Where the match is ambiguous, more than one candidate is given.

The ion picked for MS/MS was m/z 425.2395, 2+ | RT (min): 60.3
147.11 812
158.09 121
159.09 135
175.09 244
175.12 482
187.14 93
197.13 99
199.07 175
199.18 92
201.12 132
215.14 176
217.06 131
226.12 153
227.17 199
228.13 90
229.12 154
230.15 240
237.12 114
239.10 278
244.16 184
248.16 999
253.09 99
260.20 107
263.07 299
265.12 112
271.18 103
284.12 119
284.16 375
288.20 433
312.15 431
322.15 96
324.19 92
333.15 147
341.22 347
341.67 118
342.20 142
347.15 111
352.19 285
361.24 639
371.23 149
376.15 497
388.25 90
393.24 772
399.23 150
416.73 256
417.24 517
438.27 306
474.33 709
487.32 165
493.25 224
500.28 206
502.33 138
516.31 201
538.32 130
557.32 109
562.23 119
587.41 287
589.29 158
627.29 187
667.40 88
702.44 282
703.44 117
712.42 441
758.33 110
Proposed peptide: M[Oxidation]DLLLTK, probability 0.99
Modified residues: oxidation on M1
Formula: C37H68N8O12S
Monoisotopic mass: 848.4677 Da
Precursor error: -3.9 ppm
Bond coverage: 5 of 6
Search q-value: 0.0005
Labelled peaks:
147.11 812 y1+
158.09 121 unassigned
159.09 135 unassigned
175.09 244 unassigned
175.12 482 unassigned
187.14 93 unassigned
197.13 99 unassigned
199.07 175 b2-CH4SO+
199.18 92 unassigned
201.12 132 unassigned
215.14 176 unassigned
217.06 131 unassigned
226.12 153 unassigned
227.17 199 unassigned
228.13 90 unassigned
229.12 154 unassigned
230.15 240 y2-H2O+
237.12 114 unassigned
239.10 278 unassigned
244.16 184 unassigned
248.16 999 y2+
253.09 99 unassigned
260.20 107 unassigned
263.07 299 b2+
265.12 112 unassigned
271.18 103 unassigned
284.12 119 unassigned
284.16 375 unassigned
288.20 433 unassigned
312.15 431 b3-CH4SO+
322.15 96 unassigned
324.19 92 unassigned
333.15 147 unassigned
341.22 347 unassigned
341.67 118 unassigned
342.20 142 int DLL
347.15 111 unassigned
352.19 285 unassigned
361.24 639 y3+
371.23 149 unassigned
376.15 497 b3+
388.25 90 unassigned
393.24 772 precursor-CH4SO++
399.23 150 unassigned
416.73 256 precursor-NH3++
417.24 517 unassigned
438.27 306 unassigned
474.33 709 y4+
487.32 165 unassigned
493.25 224 unassigned
500.28 206 unassigned
502.33 138 unassigned
516.31 201 unassigned
538.32 130 b5-CH4SO+
557.32 109 unassigned
562.23 119 unassigned
587.41 287 y5+
589.29 158 unassigned
627.29 187 unassigned
667.40 88 unassigned
702.44 282 unassigned
703.44 117 unassigned
712.42 441 unassigned
758.33 110 unassigned

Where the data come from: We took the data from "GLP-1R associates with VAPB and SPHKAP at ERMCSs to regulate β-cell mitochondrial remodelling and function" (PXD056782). The sample is from Rattus norvegicus. Conditions of this sample: material: beta cell line (insulinoma cells); extract: anti-FLAG co-immunoprecipitate, on-bead tryptic digest. Enzyme used for proteolysis: trypsin. How were the spectra acquired? On Q Exactive, using HCD.